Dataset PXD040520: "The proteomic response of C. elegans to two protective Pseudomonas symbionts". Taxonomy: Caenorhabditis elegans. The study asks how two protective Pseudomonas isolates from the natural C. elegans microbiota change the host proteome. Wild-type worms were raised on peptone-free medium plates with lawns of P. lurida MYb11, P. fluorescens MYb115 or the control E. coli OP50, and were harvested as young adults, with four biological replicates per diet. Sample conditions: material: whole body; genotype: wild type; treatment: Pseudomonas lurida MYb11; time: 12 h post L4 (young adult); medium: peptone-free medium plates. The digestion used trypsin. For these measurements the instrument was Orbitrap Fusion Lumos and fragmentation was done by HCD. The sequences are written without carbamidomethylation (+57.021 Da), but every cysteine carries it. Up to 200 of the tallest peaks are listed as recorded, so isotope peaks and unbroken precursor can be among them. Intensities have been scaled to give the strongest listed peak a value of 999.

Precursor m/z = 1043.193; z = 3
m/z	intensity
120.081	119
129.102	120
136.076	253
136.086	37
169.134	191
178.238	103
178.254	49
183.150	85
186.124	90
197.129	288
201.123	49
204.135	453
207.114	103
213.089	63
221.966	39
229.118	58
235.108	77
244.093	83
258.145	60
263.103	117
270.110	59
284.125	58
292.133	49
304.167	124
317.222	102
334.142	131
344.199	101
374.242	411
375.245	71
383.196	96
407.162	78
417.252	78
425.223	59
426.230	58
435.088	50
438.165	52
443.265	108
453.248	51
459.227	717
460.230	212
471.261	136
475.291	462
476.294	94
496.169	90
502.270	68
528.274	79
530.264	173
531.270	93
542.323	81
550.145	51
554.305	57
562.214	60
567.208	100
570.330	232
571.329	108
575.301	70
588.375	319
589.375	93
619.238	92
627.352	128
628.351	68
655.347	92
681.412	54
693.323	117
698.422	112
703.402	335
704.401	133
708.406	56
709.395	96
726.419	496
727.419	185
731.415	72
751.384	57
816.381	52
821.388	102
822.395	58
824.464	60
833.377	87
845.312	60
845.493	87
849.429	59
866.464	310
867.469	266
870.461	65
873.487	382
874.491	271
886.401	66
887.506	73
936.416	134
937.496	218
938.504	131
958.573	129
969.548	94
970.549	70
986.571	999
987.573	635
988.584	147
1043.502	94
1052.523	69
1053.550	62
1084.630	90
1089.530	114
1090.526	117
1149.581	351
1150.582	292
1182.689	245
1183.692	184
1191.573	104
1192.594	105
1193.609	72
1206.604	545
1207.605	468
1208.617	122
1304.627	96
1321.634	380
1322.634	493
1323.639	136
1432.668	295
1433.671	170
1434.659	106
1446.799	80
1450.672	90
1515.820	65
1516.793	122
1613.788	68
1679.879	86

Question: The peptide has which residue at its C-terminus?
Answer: Lysine, written K.

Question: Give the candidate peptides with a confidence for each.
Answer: KENVVGVFLPVFDAYQDGPDAYDLTGLGK (very strong, 99%)

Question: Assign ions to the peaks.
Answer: imm. F 120.081, y1-H2O 129.102, imm. Y 136.076, int PV-CO 169.134, y2-H2O 186.124, int PV 197.129, int DL-CO 201.123, y2 204.135, int AY-CO 207.114, int PD 213.089, int DL 229.118, int AY 235.108, int EN 244.093, b2 258.145, int FD 263.103, int DGP 270.110, int PDA 284.125, int YQ 292.133, int GVF 304.167, y3 317.222, int FDA 334.142, a3 344.199, y4 374.242, y4 M+1 375.245, int GVFL 417.252, y8-NH3++ 425.223, a4 443.265, b4-H2O 453.248, int PVFD 459.227, int PVFD M+1 460.230, b4 471.261, y5 475.291, y5 M+1 476.294, int PVFDA 530.264, int PVFDA M+1 531.270, b10++ 542.323, int PDAYD 562.214, b5 570.330, b5 M+1 571.329, y11++ 575.301, y6 588.375, y6 M+1 589.375, b6 627.352, b6 M+1 628.351, int PVFDAY 693.323, a7 698.422, y7 703.402, y7 M+1 704.401, b7-H2O 708.406, b7-NH3 709.395, b7 726.419, b7 M+1 727.419, a8 845.493, y8-NH3 849.429, y8 866.464, y8 M+1 867.469, b8 873.487, b8 M+1 874.491, y9 937.496, y9 M+1 938.504, a9 958.573, b9-NH3 969.548, b9-NH3 M+1 970.549, b9 986.571, b9 M+1 987.573, b9 M+2 988.584, y10 1052.523, y11 1149.581, y11 M+1 1150.582, b11 1182.689, b11 M+1 1183.692, y22-H2O++ 1192.594, y12 1206.604, y12 M+1 1207.605, y12 M+2 1208.617, y13-NH3 1304.627, y13 1321.634, y13 M+1 1322.634, y13 M+2 1323.639, y14-NH3 1432.668, y14-NH3 M+1 1433.671, b14 1515.820

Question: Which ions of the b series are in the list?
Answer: b2, b4, b5, b6, b7, b8, b9, b10, b11 and b14.